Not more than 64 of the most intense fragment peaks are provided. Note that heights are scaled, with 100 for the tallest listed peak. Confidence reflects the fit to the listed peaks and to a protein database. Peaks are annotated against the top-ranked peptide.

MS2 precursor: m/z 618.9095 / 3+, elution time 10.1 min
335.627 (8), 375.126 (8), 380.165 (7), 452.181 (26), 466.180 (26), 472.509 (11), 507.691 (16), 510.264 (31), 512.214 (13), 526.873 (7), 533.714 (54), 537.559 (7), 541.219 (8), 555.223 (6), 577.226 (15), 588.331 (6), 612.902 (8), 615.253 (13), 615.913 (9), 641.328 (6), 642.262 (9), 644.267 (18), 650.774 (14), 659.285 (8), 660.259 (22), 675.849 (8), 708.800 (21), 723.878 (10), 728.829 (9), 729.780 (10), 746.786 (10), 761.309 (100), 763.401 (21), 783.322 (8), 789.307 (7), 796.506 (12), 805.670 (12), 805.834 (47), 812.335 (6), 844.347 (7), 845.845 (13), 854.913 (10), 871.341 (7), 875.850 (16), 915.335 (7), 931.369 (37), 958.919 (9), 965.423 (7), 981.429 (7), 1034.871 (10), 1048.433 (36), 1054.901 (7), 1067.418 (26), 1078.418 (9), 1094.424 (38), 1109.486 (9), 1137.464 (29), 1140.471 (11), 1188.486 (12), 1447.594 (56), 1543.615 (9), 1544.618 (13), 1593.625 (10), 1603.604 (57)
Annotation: y4 (577.226), y6 +PS (761.309), y12 (1447.594), y13 2+ +Y (805.834), y13 3+ (537.559), b8 (931.369), b8 2+ (466.180), b9 +Y (1094.424), b13 (1544.618), y13-NH3 (1593.625), b14-NH3 2+ (845.845), precursor-H2O 3+ (612.902)
Peptide: DEYNGHNTYPSHEYE
Reliability: 80%
Also possible: another sequence or form - 20%
Measured neutral mass: 1853.707 Da

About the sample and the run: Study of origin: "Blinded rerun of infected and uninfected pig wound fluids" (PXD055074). The sample was taken from Sus scrofa domesticus. Recorded for this sample: material: wound fluid from dressing; time: 24 hours post infection (day 1); extract: endogenous peptides (30 kDa filtrate). For digestion, trypsin was used. Source instrument: timsTOF HT.